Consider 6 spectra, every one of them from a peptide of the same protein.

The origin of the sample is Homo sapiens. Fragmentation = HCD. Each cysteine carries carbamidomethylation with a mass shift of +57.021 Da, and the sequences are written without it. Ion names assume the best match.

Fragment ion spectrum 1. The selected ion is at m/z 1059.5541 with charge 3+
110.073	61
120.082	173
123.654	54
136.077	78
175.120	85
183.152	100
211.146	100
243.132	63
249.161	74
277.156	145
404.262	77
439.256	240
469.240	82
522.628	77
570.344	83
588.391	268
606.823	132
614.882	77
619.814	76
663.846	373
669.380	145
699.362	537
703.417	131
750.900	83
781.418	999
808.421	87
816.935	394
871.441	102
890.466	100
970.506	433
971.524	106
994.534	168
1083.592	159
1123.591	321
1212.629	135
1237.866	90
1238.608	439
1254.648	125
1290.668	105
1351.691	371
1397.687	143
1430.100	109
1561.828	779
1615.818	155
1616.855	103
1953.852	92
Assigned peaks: 175.120 (y1 +R), 404.262 (y3 +TK), 588.391 (y5 +LA), 703.417 (y6 +D), 994.534 (y8 +QY), 1123.591 (y9 +E), 1238.608 (y10 +D), 619.814 (y10++), 1351.691 (y11 +L), 1561.828 (y13 +PL), 781.418 (y13++), 816.935 (y14++ +A), 890.466 (y15++ +F), 1254.648 (y22++), 277.156 (b2 +IY), 669.380 (b6), 871.441 (b8 +SD), 970.506 (b9 +V), 1083.592 (b10 +L), 1212.629 (b11 +E), 606.823 (b11++), 663.846 (b12++ +N), 1397.687 (b13 +A), 699.362 (b13++), 1615.818 (b15 +FA), 808.421 (b15++), 249.161 (a2), 183.152 (int PL-CO), 211.146 (int PL), 439.256 (int PLLD), 110.073 (immonium H), 120.082 (immonium F), 136.077 (immonium Y)
Sequence: IYLAHASDVLENAFAPLLDEQYDLATKR, 99%

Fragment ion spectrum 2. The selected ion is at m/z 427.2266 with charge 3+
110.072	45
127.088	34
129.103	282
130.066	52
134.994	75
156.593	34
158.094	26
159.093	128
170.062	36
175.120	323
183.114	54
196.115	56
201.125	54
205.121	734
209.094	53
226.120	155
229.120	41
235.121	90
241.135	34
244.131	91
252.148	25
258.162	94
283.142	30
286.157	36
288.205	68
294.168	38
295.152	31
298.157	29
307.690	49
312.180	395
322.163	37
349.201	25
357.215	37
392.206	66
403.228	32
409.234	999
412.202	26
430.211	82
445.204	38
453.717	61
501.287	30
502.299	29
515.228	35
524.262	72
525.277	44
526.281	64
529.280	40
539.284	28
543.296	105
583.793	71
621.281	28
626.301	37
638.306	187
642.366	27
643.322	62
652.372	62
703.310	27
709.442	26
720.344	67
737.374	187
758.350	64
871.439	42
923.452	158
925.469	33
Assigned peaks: 175.120 (y1 +R), 312.180 (y2 +H), 156.593 (y2++), 409.234 (y3 +P), 205.121 (y3++), 524.262 (y4 +D), 638.306 (y5 +N), 737.374 (y6 +V), 923.452 (y7 +W), 526.281 (y8++ +K), 583.793 (y9++ +D), 229.120 (b2 +LD), 357.215 (b3 +K), 543.296 (b4 +W), 642.366 (b5 +V), 871.439 (b7 +ND), 158.094 (y1-NH3), 294.168 (y2-H2O), 295.152 (y2-NH3), 392.206 (y3-NH3), 621.281 (y5-NH3), 720.344 (y6-NH3), 453.717 (y7-NH3++), 201.125 (a2), 235.121 (int PH), 244.131 (int DK), 258.162 (int WV-CO), 286.157 (int WV), 430.211 (int DKW), 515.228 (int WVND), 529.280 (int DKWV), 110.072 (immonium H), 159.093 (immonium W)
Sequence: LDKWVNDPHR, 99%

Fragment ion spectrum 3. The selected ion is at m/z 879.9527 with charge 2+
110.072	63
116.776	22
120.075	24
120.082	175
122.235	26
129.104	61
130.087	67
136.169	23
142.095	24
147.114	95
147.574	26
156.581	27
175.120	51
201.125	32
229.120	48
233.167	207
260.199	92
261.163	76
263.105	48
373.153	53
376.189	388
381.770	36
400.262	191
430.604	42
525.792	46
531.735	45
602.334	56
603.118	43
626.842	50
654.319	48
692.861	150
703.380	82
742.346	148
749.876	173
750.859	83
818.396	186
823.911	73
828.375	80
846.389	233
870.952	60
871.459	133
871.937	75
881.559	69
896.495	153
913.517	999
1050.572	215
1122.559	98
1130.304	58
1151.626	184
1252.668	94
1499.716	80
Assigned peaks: 147.114 (y1 +K), 260.199 (y2 +I), 602.334 (y5 +NNN), 703.380 (y6 +T), 913.517 (y8 +PL), 1050.572 (y9 +H), 525.792 (y9++), 1151.626 (y10 +T), 1252.668 (y11 +T), 626.842 (y11++), 749.876 (y13++ +DM), 261.163 (b2 +LF), 376.189 (b3 +D), 846.389 (b7), 1499.716 (b13), 129.104 (y1-H2O), 130.087 (y1-NH3), 896.495 (y8-NH3), 828.375 (b7-H2O), 233.167 (a2), 818.396 (a7), 870.952 (prec-H2O++), 263.105 (int FD), 110.072 (immonium H), 120.082 (immonium F)
Sequence: LFDMTTHPLTNNNIK, 99%

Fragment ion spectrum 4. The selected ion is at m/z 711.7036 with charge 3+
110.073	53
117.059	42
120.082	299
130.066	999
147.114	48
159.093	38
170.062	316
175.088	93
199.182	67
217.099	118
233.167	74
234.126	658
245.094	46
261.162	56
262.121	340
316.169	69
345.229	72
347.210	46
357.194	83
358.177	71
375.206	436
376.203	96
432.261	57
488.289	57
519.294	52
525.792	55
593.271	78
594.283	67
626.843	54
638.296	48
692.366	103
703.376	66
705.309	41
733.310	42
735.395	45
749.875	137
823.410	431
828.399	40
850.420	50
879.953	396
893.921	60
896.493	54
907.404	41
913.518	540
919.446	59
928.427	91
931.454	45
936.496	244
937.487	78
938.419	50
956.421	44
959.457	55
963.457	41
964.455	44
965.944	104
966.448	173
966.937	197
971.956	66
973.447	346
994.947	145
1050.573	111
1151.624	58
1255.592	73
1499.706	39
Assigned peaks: 147.114 (y1 +K), 703.376 (y6), 913.518 (y8 +PL), 1050.573 (y9 +H), 525.792 (y9++), 1151.624 (y10 +T), 626.843 (y11++ +T), 692.366 (y12++ +M), 749.875 (y13++ +D), 879.953 (y15++ +LF), 936.496 (y16++ +L), 262.121 (b2 +NF), 375.206 (b3 +L), 488.289 (b4 +L), 823.410 (b14++), 896.493 (y8-NH3), 245.094 (b2-NH3), 357.194 (b3-H2O), 358.177 (b3-NH3), 964.455 (b8-H2O), 234.126 (a2), 347.210 (a3), 233.167 (int FL-CO), 261.162 (int FL), 110.073 (immonium H), 120.082 (immonium F)
Sequence: NFLLFDMTTHPLTNNNIK, 99%

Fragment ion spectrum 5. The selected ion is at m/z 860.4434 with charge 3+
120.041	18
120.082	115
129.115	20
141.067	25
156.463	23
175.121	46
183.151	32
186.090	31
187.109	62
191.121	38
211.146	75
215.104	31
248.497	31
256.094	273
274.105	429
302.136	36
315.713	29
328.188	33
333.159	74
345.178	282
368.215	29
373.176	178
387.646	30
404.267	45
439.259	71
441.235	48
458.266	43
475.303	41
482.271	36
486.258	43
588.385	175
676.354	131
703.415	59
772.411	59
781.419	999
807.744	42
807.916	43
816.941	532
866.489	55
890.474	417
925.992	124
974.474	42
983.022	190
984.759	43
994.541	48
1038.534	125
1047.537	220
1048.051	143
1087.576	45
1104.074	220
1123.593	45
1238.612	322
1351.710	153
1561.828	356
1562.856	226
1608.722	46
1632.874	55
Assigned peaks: 175.121 (y1 +R), 404.267 (y3 +TK), 475.303 (y4 +A), 588.385 (y5 +L), 703.415 (y6 +D), 866.489 (y7 +Y), 994.541 (y8 +Q), 1123.593 (y9 +E), 1238.612 (y10 +D), 1351.710 (y11 +L), 676.354 (y11++), 1561.828 (y13 +PL), 781.419 (y13++), 1632.874 (y14 +A), 816.941 (y14++), 890.474 (y15++ +F), 925.992 (y16++ +A), 983.022 (y17++ +N), 1047.537 (y18++ +E), 1104.074 (y19++ +L), 274.105 (b3 +ASD), 373.176 (b4 +V), 486.258 (b5 +L), 772.411 (y13-H2O++), 1038.534 (y18-H2O++), 141.067 (b2-H2O), 256.094 (b3-H2O), 345.178 (a4), 458.266 (a5), 183.151 (int PL-CO), 186.090 (int NA), 187.109 (int DV-CO), 211.146 (int PL), 215.104 (int DV), 302.136 (int SDV), 328.188 (int DVL), 333.159 (int NAF), 439.259 (int PLLD), 120.082 (immonium F), 129.115 (immonium R)
Sequence: ASDVLENAFAPLLDEQYDLATKR, 99%

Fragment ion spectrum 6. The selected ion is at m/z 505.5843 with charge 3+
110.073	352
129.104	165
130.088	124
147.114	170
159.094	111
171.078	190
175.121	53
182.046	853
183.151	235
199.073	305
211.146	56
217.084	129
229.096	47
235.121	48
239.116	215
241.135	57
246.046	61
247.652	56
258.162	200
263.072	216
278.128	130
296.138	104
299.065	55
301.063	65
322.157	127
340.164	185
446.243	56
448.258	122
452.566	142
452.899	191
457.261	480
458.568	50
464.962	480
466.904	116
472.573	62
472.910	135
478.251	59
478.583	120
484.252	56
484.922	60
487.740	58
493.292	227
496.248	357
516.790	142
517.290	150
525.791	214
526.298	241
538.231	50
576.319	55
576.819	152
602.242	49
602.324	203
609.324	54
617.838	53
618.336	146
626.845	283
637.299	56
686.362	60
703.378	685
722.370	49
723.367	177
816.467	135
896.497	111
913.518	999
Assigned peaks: 147.114 (y1 +K), 602.324 (y5), 703.378 (y6 +T), 816.467 (y7 +L), 913.518 (y8 +P), 457.261 (y8++), 525.791 (y9++ +H), 576.319 (y10++ +T), 626.845 (y11++ +T), 263.072 (b2 +DM(+15.99)), 129.104 (y1-H2O), 130.088 (y1-NH3), 686.362 (y6-NH3), 896.497 (y8-NH3), 448.258 (y8-H2O++), 516.790 (y9-H2O++), 617.838 (y11-H2O++), 618.336 (y11-NH3++), 199.073 (b2-CH4SO), 538.231 (b5-CH4SO), 484.252 (prec-CH4SO+++), 322.157 (int TTH-H2O), 340.164 (int TTH), 110.073 (immonium H), 517.290 (y9-H2O++ iso1), 526.298 (y9++ iso1)
Sequence: DM(+15.99)TTHPLTNNNIK, 99%

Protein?
Golgi phosphoprotein 3 (GOLPH3, Q9H4A6).

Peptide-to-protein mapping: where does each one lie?
NFLLFDMTTHPLTNNNIK (193-210), LFDMTTHPLTNNNIK (196-210), DMTTHPLTNNNIK (198-210), LDKWVNDPHR (222-231), IYLAHASDVLENAFAPLLDEQYDLATKR (240-267), ASDVLENAFAPLLDEQYDLATKR (245-267).

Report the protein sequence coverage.
A total of 56 of 298 residues (19%).